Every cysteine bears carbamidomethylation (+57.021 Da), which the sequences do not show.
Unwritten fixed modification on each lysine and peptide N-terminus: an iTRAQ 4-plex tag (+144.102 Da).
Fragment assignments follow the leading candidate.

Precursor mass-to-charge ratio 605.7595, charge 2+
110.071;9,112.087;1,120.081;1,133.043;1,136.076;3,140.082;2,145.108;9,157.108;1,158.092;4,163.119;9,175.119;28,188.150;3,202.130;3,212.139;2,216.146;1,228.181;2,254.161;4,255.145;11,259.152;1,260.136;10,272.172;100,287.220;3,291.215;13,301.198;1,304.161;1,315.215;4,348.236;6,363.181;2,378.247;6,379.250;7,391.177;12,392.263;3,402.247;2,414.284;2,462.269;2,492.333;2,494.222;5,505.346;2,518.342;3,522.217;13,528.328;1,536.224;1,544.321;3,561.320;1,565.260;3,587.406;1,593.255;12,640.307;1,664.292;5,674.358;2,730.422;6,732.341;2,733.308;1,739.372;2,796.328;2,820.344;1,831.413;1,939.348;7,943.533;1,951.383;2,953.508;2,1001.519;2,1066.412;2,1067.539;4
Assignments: 175.119 -> y1 | 272.172 -> y2 | 820.344 -> y7 | 951.383 -> y8 | 260.136 -> b1 | 391.177 -> b2 | 522.217 -> b3 | 593.255 -> b4 | 664.292 -> b5 | 939.348 -> b7 | 157.108 -> y1-H2O | 158.092 -> y1-NH3 | 254.161 -> y2-H2O | 255.145 -> y2-NH3 | 363.181 -> a2 | 494.222 -> a3 | 565.260 -> a4 | 112.087 -> R-NH3 immonium | 133.043 -> C(cam) immonium | 145.108 -> intact tag
Matches:
* N[Deamidated]MMAACDPR (prob. 0.99)
Elemental formula: C44[13C]3H79N14[15N]O16S3
Calculated mass: 1209.5062 Da
Explained intensity: 64%
Bonds covered: 7 of 8
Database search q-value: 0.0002
Measured neutral mass: 1209.504 Da

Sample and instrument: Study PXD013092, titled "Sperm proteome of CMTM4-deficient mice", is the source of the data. organism=Mus musculus. Recorded for this sample: material: sperm; itraq mix: Cmtm4 knockout and wild type. Proteins were subjected to digestion with trypsin. Spectra from Q Exactive.